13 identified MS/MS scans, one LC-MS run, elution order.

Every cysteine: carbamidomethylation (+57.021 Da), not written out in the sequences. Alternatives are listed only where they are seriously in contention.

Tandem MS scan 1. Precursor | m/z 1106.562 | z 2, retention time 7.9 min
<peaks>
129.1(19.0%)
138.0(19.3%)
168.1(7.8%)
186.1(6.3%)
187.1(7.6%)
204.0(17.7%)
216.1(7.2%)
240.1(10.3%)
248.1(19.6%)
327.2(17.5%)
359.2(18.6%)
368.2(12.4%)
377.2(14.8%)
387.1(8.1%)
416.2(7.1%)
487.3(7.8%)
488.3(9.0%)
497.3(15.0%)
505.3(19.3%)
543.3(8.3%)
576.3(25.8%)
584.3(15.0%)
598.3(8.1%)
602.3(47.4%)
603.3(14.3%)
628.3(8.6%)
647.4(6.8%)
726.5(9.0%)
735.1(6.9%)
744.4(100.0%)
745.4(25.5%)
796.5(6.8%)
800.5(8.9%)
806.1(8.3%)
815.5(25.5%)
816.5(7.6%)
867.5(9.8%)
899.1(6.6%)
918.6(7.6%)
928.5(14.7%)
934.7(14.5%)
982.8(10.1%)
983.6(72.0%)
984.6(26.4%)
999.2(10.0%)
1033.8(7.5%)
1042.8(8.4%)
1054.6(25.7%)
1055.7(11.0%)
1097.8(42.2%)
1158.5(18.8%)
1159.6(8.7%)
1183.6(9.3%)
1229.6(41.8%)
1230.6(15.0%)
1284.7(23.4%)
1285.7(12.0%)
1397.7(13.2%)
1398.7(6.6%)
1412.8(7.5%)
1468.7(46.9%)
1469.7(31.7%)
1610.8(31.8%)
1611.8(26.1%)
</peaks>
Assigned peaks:
mz,ion
248.1,y2
377.2,y3
505.3,y4
576.3,y5
647.4,y6
744.4,y7
815.5,y8
983.6,y10
1054.6,y11
1183.6,y12
1284.7,y13
1412.8,y14
1610.8,y16
806.1,y16++
899.1,y18++
934.7,y19++
999.2,y20++
216.1,b2
416.2,b4
602.3,b6
800.5,b8
928.5,b9
1158.5,b11
1229.6,b12
1397.7,b14
1468.7,b15
735.1,b15++
918.6,b19++
1033.8,b21++
129.1,y1-H2O
359.2,y3-H2O
487.3,y4-H2O
488.3,y4-NH3
327.2,b3-H2O
584.3,b6-H2O
1097.8,p-H2O++
603.3,b6 M+1
745.4,y7 M+1
816.5,y8 M+1
984.6,y10 M+1
1055.7,y11 M+1
1159.6,b11 M+1
1230.6,b12 M+1
1285.7,y13 M+1
1398.7,b14 M+1
1469.7,b15 M+1
1611.8,y16 M+1
Peptide call: SKEAGEPTKTEAPAAPAAQETK [firm, 99%]
Formula: C93H154N26O36
Cleavages seen: 17 of 21
Species: Sus scrofa
Residues the ladder does not order: S1-K2, G5-E6, P7-T8, P13-A14

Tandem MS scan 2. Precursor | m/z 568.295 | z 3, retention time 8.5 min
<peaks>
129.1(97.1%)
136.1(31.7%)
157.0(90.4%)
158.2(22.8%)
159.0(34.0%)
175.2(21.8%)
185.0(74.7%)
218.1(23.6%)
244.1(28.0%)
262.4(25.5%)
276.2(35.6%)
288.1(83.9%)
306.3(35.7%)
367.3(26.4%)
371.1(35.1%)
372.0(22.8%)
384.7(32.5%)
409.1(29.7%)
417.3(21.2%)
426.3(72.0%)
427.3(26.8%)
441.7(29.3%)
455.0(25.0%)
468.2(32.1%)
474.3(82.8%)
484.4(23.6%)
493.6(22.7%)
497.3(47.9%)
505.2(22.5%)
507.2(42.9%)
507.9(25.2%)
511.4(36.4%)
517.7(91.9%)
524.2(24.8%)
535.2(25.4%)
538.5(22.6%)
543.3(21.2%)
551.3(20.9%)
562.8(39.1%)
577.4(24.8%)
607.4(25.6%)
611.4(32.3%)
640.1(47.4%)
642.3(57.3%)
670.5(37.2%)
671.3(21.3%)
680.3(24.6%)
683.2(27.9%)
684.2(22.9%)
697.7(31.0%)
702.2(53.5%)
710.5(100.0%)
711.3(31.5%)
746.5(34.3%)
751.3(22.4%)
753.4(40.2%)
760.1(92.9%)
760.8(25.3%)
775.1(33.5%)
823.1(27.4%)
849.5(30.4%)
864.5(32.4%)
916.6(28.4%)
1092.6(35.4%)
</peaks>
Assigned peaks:
mz,ion
175.2,y1
288.1,y2
417.3,y3
474.3,y4
611.4,y5
753.4,y7
441.7,y8++
577.4,y10++
642.3,y11++
710.5,y12++
760.1,y13++
507.2,y13+++
185.0,b2
511.4,b9++
1092.6,b10
157.0,a2 or y1-H2O
Peptide call: ALVHERDEAAHGELR [firm, 99%]
Formula: C71H115N25O24
Cleavages seen: 12 of 14
Residues the ladder does not order: A1-L2, R6-D7

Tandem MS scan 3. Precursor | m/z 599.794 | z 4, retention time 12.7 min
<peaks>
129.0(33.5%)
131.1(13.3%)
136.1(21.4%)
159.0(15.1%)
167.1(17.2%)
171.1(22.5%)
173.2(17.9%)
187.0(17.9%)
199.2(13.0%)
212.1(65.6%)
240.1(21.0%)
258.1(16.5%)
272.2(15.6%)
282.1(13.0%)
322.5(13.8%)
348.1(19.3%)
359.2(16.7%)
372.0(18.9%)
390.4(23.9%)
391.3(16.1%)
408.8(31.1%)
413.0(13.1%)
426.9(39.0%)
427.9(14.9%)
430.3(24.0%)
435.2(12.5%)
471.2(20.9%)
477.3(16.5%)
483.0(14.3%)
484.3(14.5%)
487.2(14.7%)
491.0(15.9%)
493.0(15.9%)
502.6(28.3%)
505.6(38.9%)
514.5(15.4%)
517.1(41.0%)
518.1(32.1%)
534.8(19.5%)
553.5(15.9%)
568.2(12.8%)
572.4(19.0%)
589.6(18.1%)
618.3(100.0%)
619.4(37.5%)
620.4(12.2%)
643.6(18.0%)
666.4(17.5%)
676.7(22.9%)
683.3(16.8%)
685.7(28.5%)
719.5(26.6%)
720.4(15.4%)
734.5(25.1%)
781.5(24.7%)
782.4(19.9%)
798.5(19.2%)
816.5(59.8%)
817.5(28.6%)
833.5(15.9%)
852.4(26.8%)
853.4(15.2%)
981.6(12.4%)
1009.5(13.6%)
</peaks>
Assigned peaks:
mz,ion
272.2,y2
359.2,y3
430.3,y4
517.1,y5
618.3,y6
719.5,y7
816.5,y8
408.8,y8++
514.5,y10++
258.1,b2
666.4,b6
781.5,b7
852.4,b8
426.9,b8++
491.0,b9++
685.7,b14++
798.5,y8-H2O
1009.5,y10-H2O
619.4,y6 M+1
720.4,y7 M+1
817.5,y8 M+1
853.4,b8 M+1
Peptide call: KEHASIDAQSGSGTPNPTTSASPR [firm, 99%]
Formula: C97H158N32O39
Cleavages seen: 13 of 23
Residues the ladder does not order: K1-E2, H3-I6, S10-T14, P15-N16, P23-R24

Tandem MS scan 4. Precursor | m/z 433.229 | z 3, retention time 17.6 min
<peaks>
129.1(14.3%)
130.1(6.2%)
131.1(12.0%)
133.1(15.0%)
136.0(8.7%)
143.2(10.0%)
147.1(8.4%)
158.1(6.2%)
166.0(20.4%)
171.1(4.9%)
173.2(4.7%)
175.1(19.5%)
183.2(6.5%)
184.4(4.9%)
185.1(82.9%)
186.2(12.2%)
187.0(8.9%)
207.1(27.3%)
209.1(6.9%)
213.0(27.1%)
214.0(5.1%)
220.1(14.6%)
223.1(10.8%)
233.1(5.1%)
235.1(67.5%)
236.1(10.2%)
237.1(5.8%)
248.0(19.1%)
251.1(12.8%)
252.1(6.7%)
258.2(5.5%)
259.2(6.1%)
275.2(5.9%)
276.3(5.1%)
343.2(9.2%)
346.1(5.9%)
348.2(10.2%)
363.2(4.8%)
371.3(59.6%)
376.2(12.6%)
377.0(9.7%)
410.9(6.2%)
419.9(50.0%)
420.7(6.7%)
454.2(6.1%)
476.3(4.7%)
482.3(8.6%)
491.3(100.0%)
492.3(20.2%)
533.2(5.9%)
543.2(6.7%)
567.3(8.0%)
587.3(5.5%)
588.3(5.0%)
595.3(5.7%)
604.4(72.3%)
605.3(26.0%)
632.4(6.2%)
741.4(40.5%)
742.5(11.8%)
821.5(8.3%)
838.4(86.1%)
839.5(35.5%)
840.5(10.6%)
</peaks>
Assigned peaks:
mz,ion
175.1,y1
363.2,y3
491.3,y5
604.4,y6
741.4,y7
371.3,y7++
248.0,y7+++
838.4,y8
419.9,y8++
543.2,y10++
213.0,b2
158.1,y1-NH3
258.2,y2-H2O
259.2,y2-NH3
346.1,y3-NH3
587.3,y6-NH3
821.5,y8-NH3
185.1,a2
492.3,y5 M+1
605.3,y6 M+1
742.5,y7 M+1
839.5,y8 M+1
Peptide call: VISCPHLGASTR [firm, 99%]
Formula: C54H92N18O17S
Cleavages seen: 7 of 11
Residues the ladder does not order: V1-I2, S3-C4, G8-A9, S10-T11

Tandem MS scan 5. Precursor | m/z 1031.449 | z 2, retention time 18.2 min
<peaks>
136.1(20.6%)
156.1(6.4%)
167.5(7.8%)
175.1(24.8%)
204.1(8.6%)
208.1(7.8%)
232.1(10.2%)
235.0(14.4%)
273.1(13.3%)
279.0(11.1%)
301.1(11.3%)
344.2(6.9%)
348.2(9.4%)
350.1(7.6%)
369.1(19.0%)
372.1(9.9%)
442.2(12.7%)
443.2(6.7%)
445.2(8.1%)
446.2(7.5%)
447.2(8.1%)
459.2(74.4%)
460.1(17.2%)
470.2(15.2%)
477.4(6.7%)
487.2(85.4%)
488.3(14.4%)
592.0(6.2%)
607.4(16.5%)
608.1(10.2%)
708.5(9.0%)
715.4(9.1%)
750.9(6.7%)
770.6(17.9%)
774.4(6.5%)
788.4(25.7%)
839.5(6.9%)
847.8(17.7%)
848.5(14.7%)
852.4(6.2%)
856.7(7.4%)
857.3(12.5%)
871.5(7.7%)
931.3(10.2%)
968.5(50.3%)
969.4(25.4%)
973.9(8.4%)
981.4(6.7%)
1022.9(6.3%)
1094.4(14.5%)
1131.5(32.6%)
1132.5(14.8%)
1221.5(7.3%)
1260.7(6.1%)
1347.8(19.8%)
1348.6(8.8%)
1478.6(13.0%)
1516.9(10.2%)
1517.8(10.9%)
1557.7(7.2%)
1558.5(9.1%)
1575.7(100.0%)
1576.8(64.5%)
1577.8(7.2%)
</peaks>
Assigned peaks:
mz,ion
175.1,y1
232.1,y2
369.1,y3
470.2,y4
607.4,y5
770.6,y6
871.5,y7
968.5,y8
1131.5,y9
1260.7,y10
1347.8,y11
1478.6,y12
1575.7,y13
788.4,y13++
857.3,y14++
973.9,y16++
350.1,b3
487.2,b4
715.4,b6
931.3,b8
1094.4,b9
1557.7,y13-H2O
459.2,a4
774.4,a7
136.1,Y immonium
488.3,b4 M+1
969.4,y8 M+1
1132.5,y9 M+1
1348.6,y11 M+1
1576.8,y13 M+1
Peptide call: DAYHPMSEYPTYHTHGR [firm, 99%]
Formula: C91H124N26O28S
Cleavages seen: 15 of 16
Species: Sus scrofa
Residues the ladder does not order: A2-Y3

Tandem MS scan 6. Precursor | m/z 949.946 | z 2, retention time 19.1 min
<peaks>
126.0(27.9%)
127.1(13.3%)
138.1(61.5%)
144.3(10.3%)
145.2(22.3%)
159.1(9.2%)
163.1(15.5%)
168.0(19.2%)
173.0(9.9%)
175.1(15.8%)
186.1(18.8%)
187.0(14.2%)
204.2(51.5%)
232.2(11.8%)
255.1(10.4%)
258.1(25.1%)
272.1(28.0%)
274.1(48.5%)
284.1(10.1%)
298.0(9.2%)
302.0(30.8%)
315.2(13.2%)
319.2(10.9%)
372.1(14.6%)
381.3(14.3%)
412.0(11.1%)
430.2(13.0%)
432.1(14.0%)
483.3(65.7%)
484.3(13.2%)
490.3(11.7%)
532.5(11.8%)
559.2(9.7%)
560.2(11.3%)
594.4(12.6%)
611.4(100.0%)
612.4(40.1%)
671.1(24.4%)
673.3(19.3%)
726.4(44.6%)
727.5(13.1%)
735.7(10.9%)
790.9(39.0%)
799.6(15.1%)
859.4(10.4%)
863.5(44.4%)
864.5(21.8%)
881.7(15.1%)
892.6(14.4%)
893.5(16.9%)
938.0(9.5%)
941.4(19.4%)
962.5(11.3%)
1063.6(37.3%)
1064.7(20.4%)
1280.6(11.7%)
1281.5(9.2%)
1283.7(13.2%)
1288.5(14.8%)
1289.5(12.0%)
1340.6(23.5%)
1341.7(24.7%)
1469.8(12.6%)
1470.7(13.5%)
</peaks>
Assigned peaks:
mz,ion
175.1,y1
272.1,y2
483.3,y4
611.4,y5
726.4,y6
863.5,y7
962.5,y8
1063.6,y9
532.5,y9++
1283.7,y11
1340.6,y12
671.1,y12++
1469.8,y13
799.6,y14++
892.6,y15++
302.0,b2
430.2,b3
559.2,b4
673.3,b6
1288.5,b11
255.1,y2-NH3
594.4,y5-NH3
284.1,b2-H2O
274.1,a2
159.1,W immonium
484.3,y4 M+1
612.4,y5 M+1
727.5,y6 M+1
864.5,y7 M+1
1064.7,y9 M+1
1289.5,b11 M+1
1341.7,y12 M+1
1470.7,y13 M+1
Peptide call: DWQEGGYTVHDKPNPR [firm, 99%]
Formula: C83H119N25O27
Cleavages seen: 14 of 15
Species: Sus scrofa
Residues the ladder does not order: P13-N14

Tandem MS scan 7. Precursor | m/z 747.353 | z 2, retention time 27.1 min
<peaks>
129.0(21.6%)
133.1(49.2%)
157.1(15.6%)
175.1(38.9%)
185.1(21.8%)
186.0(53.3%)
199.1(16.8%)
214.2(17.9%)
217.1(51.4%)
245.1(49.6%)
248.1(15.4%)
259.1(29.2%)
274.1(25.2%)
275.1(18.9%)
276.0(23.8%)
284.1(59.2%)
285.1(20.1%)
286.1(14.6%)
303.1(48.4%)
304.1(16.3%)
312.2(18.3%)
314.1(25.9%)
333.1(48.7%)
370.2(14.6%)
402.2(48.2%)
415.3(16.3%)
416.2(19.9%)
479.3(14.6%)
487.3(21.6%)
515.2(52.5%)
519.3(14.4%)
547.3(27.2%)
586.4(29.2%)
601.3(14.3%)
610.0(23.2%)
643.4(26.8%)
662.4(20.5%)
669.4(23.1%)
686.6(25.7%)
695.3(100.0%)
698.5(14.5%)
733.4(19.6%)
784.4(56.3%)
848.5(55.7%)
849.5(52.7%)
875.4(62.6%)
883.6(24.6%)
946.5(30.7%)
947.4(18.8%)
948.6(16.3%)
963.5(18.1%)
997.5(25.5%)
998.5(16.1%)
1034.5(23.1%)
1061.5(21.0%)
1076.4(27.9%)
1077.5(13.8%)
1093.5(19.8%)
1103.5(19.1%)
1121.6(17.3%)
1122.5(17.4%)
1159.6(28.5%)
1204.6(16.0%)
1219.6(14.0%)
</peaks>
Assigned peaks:
mz,ion
175.1,y1
303.1,y2
402.2,y3
515.2,y4
586.4,y5
733.4,y6
848.5,y7
947.4,y8
1061.5,y9
245.1,b2
547.3,b5
157.1,y1-H2O
314.1,b3-H2O
217.1,a2
519.3,a5
Peptide call: DESTNVDM(ox)ALVQR [firm, 99%]
Formula: C59H100N18O25S
Cleavages seen: 10 of 12
Residues the ladder does not order: D1-E2, S3-T4

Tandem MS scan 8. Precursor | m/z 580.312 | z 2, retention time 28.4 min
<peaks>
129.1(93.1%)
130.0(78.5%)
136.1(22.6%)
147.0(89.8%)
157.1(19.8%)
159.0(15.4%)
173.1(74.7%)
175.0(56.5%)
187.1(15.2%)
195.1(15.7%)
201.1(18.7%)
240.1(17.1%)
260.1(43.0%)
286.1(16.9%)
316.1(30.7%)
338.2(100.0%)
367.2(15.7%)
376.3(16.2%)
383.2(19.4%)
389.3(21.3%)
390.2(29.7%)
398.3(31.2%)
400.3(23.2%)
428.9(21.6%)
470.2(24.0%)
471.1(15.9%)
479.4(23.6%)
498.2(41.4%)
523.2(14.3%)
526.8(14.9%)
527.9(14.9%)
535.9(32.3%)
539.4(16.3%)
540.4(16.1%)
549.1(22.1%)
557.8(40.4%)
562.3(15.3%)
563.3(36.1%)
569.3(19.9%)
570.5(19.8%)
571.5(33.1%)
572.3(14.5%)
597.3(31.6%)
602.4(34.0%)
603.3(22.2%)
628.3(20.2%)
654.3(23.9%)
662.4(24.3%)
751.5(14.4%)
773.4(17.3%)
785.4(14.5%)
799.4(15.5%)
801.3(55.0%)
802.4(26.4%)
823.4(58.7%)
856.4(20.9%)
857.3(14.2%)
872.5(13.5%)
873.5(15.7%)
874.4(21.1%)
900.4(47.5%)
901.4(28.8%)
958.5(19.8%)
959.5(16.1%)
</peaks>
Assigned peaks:
mz,ion
147.0,y1
260.1,y2
563.3,y5
662.4,y6
799.4,y7
400.3,y7++
856.4,y8
428.9,y8++
479.4,y9++
498.2,b5
597.3,b6
654.3,b7
801.3,b8
900.4,b9
129.1,y1-H2O
286.1,b3-H2O
175.0,a2
569.3,a6
872.5,a9
470.2,a5 or y9-H2O++
571.5,p-H2O++
802.4,b8 M+1
857.3,y8 M+1
901.4,b9 M+1
Peptide call: DSTGHVGFVIK [firm, 99%]
Formula: C52H82N14O16
Cleavages seen: 9 of 10
Residues the ladder does not order: D1-S2

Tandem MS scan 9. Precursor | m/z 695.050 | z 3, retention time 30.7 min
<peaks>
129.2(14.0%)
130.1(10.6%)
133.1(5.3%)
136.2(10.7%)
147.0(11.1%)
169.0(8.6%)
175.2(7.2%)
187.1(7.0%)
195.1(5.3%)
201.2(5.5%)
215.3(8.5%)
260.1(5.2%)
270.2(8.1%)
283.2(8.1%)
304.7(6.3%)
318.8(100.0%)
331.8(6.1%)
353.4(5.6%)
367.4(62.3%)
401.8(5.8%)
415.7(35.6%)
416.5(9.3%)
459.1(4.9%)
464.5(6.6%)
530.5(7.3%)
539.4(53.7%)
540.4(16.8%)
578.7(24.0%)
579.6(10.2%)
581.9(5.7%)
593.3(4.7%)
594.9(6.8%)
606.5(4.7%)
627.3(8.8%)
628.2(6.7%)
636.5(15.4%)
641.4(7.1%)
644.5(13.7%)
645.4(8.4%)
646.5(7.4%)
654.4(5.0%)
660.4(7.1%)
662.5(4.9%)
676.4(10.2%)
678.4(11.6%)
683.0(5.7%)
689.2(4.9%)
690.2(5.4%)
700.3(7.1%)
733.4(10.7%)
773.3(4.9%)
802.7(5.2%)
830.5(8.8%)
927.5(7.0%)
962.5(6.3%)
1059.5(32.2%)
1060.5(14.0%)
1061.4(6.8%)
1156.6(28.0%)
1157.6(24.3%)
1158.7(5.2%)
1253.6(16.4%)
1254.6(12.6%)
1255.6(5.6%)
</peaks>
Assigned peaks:
mz,ion
175.2,y1
678.4,y6
962.5,y9
1059.5,y10
530.5,y10++
1156.6,y11
578.7,y11++
1253.6,y12
627.3,y12++
215.3,b2
539.4,b5
270.2,b5++
636.5,b6
318.8,b6++
733.4,b7
367.4,b7++
830.5,b8
415.7,b8++
927.5,b9
464.5,b9++
660.4,y6-H2O
540.4,b5 M+1
1060.5,y10 M+1
1157.6,y11 M+1
1254.6,y12 M+1
Peptide call: TLRPAPPPPPPGQVSSLSER [firm, 99%]
Formula: C92H151N27O28
Cleavages seen: 10 of 19
Residues the ladder does not order: T1-L2, R3-A5, G12-V14, S15-E19

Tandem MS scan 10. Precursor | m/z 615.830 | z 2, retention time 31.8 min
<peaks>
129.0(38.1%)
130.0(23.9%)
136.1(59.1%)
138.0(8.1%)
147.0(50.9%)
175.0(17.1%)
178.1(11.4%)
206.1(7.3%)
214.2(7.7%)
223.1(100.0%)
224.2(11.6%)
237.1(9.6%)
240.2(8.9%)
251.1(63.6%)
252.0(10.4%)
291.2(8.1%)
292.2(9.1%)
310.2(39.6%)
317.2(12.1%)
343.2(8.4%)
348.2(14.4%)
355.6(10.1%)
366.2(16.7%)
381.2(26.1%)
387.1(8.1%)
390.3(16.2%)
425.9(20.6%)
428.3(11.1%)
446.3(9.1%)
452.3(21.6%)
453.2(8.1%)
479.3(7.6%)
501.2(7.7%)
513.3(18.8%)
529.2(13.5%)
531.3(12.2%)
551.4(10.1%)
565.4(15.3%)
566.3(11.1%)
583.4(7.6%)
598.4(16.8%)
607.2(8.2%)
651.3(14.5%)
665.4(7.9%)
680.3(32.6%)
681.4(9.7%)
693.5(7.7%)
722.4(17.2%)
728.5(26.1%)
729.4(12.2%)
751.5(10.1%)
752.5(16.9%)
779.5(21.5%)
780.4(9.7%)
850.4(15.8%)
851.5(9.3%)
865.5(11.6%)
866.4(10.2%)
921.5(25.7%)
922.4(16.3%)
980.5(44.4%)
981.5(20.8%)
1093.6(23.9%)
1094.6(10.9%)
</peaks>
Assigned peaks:
mz,ion
147.0,y1
310.2,y2
381.2,y3
452.3,y4
551.4,y5
665.4,y6
752.5,y7
865.5,y8
980.5,y9
1093.6,y10
251.1,b2
366.2,b3
479.3,b4
680.3,b6
779.5,b7
850.4,b8
425.9,b8++
921.5,b9
129.0,y1-H2O
292.2,y2-H2O
348.2,b3-H2O
223.1,a2
136.1,Y immonium
453.2,y4 M+1
681.4,b6 M+1
780.4,b7 M+1
851.5,b8 M+1
922.4,b9 M+1
981.5,y9 M+1
1094.6,y10 M+1
Peptide call: HLDLSNVAAYK [firm, 99%]
Formula: C55H87N15O17
Cleavages seen: 10 of 10
Residues the ladder does not order: none

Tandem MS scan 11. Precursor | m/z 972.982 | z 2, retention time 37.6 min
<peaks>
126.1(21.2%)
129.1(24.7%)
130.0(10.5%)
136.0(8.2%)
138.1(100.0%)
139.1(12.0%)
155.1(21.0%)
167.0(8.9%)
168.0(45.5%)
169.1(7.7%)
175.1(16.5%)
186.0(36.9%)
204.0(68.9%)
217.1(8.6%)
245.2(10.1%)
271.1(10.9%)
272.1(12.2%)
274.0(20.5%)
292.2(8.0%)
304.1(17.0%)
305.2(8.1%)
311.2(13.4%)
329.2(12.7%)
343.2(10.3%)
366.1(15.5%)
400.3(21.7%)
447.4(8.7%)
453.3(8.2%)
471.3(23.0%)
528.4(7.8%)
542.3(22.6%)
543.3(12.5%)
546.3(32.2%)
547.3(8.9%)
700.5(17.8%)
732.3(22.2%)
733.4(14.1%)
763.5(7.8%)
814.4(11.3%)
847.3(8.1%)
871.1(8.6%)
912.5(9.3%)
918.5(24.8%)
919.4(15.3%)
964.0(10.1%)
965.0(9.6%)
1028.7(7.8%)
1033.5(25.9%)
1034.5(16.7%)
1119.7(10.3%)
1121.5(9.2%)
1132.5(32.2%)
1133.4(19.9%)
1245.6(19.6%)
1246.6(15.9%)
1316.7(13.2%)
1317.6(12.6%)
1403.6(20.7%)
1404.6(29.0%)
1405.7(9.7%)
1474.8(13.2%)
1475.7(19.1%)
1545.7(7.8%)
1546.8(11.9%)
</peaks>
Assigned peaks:
mz,ion
175.1,y1
304.1,y2
546.3,y4
732.3,y6
847.3,y7
918.5,y8
1033.5,y9
1132.5,y10
1245.6,y11
1316.7,y12
1403.6,y13
1474.8,y14
1545.7,y15
329.2,b3
400.3,b4
471.3,b5
542.3,b6
912.5,b10
528.4,y4-H2O
311.2,b3-H2O
453.3,b5-H2O
700.5,b8 or b15++
964.0,p-H2O++
547.3,y4 M+1
919.4,y8 M+1
1034.5,y9 M+1
1133.4,y10 M+1
1246.6,y11 M+1
1317.6,y12 M+1
Peptide call: KAEAAASALVDADADLEER [firm, 99%]
Formula: C80H133N23O33
Cleavages seen: 14 of 18
Residues the ladder does not order: K1-E3, A14-D15, L16-E17

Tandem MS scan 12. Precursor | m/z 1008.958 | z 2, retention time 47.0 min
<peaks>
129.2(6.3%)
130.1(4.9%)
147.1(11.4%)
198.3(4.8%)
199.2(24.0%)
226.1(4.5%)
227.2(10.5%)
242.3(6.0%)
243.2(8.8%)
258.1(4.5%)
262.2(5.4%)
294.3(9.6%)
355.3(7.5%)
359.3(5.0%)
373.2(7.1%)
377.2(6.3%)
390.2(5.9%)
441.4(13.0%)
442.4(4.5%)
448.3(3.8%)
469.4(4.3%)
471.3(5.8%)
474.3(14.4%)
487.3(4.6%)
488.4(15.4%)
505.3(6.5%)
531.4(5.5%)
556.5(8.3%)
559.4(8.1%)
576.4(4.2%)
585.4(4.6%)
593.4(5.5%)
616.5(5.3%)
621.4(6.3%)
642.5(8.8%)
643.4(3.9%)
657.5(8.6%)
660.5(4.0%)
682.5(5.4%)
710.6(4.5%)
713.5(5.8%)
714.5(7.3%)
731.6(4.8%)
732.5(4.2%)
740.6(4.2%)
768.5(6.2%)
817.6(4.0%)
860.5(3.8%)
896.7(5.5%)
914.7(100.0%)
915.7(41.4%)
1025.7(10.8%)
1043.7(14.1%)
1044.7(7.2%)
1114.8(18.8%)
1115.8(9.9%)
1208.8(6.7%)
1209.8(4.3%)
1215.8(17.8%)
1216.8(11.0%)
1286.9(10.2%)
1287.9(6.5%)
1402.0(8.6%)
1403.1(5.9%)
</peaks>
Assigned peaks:
mz,ion
147.1,y1
294.3,y2
441.4,y3
556.5,y4
657.5,y5
817.6,y6
914.7,y7
1043.7,y8
1114.8,y9
1215.8,y10
1286.9,y11
1402.0,y12
227.2,b2
355.3,b3
469.4,b4
616.5,b5
731.6,b6
1025.7,y8-H2O
713.5,b6-H2O
714.5,b6-NH3
199.2,a2
442.4,y3 M+1
915.7,y7 M+1
1044.7,y8 M+1
1115.8,y9 M+1
1216.8,y10 M+1
1287.9,y11 M+1
1403.1,y12 M+1
Peptide call: LIQNM(ox)DATAEPCTDFFK [firm, 99%]
Formula: C87H133N21O30S2
Cleavages seen: 15 of 16
Residues the ladder does not order: none

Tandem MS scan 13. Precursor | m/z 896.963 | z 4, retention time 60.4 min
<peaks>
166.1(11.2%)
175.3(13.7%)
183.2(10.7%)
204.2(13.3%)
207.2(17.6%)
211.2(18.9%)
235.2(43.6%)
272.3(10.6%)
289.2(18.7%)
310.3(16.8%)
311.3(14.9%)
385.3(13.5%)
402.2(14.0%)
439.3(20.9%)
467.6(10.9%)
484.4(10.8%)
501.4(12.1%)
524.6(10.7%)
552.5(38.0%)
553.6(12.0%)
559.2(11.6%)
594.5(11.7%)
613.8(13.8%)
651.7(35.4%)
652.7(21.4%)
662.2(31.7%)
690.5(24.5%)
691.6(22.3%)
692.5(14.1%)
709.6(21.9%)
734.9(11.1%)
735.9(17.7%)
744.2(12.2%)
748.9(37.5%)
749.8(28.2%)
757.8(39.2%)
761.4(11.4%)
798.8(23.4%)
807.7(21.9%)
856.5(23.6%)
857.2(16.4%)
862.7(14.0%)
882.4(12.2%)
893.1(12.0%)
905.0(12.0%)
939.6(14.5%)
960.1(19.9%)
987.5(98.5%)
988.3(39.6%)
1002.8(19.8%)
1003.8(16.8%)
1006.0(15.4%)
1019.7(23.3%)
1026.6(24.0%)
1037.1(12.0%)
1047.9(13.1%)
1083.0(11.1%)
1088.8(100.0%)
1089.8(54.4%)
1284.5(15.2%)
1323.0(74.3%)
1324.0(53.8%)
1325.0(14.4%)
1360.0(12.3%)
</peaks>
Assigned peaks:
mz,ion
175.3,y1
690.5,y6
761.4,y7
862.7,y8
1088.8,y10
613.8,y11++
1323.0,y12
662.2,y12++
882.4,y16++
987.5,y18++
856.5,y23+++
289.2,b2
402.2,b3
501.4,b4
709.6,b6
1019.7,b9
559.2,b10++
757.8,b13++
1083.0,b19++
385.3,b3-NH3
484.4,b4-NH3
1002.8,b9-NH3
272.3,b2-NH3 or y2-H2O
1089.8,y10 M+1
1324.0,y12 M+1
Peptide call: QCLVAHPVNPPYHVPLVELVPHPETAPATMDR [firm, 99%]
Formula: C161H250N44O45S2
Cleavages seen: 17 of 31
Residues the ladder does not order: Q1-C2, A5-H6, P7-N9, P11-H13, P15-L16, V17-L19, P23-E24, P27-D31

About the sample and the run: Source organism: Sus scrofa domesticus. Extracellular vesicles isolated from seminal plasma by differential ultracentrifugation and 0.22 µm filtration; lysed in 8 M urea, reduced, alkylated, trypsin-digested by FASP; C18 nano-LC with 12-step separation on Orbitrap Fusion, data-dependent MS/MS. Sample conditions: strain: Yorkshire; material: seminal plasma extracellular vesicles; extract: ultracentrifugation-isolated vesicles, urea lysis, FASP trypsin digest. The enzyme used for digestion was trypsin. Note that the data were acquired on Orbitrap Fusion with HCD fragmentation. The fragment scans are low resolution (about ±0.5 m/z).